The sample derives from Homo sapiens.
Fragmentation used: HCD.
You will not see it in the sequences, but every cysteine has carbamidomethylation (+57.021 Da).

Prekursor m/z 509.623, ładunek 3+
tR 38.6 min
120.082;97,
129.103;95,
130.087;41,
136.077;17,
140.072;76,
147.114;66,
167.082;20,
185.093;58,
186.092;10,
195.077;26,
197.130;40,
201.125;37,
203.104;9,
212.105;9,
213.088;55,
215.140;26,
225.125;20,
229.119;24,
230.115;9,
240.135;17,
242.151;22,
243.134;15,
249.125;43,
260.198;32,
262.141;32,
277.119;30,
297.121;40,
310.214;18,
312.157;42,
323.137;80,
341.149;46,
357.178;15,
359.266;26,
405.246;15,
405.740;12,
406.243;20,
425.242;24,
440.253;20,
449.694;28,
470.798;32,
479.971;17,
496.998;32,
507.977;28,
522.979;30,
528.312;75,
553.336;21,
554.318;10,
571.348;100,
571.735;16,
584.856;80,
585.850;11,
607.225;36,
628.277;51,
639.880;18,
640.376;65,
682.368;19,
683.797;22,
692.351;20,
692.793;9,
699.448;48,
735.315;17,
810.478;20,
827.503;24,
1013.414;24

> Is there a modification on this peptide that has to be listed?
None to report.

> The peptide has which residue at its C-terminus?
Lysine, i.e. K.

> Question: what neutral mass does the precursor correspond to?
Subtract 1.00728 from the m/z and multiply the result by 3: 1525.847 Da.

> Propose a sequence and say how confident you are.
ETQLDLQKPDVIK, 99%

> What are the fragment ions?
{"147.114": "y1", "260.198": "y2", "359.266": "y3", "571.348": "y5", "699.448": "y6", "827.503": "y7", "470.798": "y8²⁺", "528.312": "y9²⁺", "584.856": "y10²⁺", "129.103": "y1-H2O", "130.087": "y1-NH3", "553.336": "y5-H2O", "554.318": "y5-NH3", "810.478": "y7-NH3", "405.246": "y7-H2O²⁺", "405.740": "y7-NH3²⁺", "639.880": "y11-H2O²⁺", "640.376": "y11-NH3²⁺", "213.088": "b2-H2O", "341.149": "b3-H2O", "682.368": "b12-NH3²⁺", "203.104": "a2", "312.157": "int(PDV)", "357.178": "int(QLD)", "425.242": "int(PDVI)", "440.253": "int(KPDV)"}

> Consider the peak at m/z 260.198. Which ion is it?
That peak, m/z 260.198, is y2: the last 2 residues (IK), charge 1+.

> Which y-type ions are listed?
y1, y2, y3, y5, y6, y7, y8, y9 and y10.